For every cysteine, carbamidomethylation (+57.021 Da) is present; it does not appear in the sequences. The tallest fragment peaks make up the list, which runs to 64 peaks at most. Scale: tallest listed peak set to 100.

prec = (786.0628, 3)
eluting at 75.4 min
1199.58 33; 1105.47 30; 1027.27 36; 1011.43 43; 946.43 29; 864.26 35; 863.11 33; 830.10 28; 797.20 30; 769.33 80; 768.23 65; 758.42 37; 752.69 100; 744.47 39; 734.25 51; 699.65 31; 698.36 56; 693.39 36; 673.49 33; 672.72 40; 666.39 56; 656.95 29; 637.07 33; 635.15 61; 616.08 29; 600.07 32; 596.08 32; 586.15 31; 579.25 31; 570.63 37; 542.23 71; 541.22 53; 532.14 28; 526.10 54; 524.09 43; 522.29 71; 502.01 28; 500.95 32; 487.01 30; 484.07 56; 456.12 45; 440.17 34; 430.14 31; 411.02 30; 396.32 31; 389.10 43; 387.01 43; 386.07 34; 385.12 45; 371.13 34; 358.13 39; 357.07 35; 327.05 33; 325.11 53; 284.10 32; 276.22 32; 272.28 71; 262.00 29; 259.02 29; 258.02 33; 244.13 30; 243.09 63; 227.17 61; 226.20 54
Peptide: TPQEEILCDLFM(ox)EVLHLPR
Chance of being right: 99%
Could also be: n/a
Formula: C104H166N26O32S2; Monoisotopic mass: 2355.1603 Da; Precursor error: +2.7 ppm; Bonds covered: 10 of 18; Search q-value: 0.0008; Organism: Bacillus subtilis; Precursor neutral mass: 2355.167 Da; Order not fixed by the main ion series: T1-Q3, E5-I6, L7-C8, D9-L10, F11-E13, P18-R19
Peak annotations: y2 (272.28), y4 (522.29), y5 (635.15), b6 (698.36), y6 (734.25), b4 (456.12), y3 (385.12), y11^2 (693.39), b10 (1199.58), b3 (327.05), b10^2 (600.07), y9^2 (579.25), y4^2 (262.00), y13^2 (830.10)

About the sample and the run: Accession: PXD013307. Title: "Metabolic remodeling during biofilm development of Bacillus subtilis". The biological material was derived from Bacillus subtilis subsp. subtilis NCIB 3610 = ATCC 6051 = DSM 10. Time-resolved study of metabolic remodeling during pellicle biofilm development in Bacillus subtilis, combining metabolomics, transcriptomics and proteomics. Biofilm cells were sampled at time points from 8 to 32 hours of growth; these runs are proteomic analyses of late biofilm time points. Experimental condition: strain: NCIB 3610; material: pellicle biofilm cells; time: 32 h. The proteins had been digested by trypsin. Frag. method: HCD. MS2 resolution: low (0.5 m/z tolerance).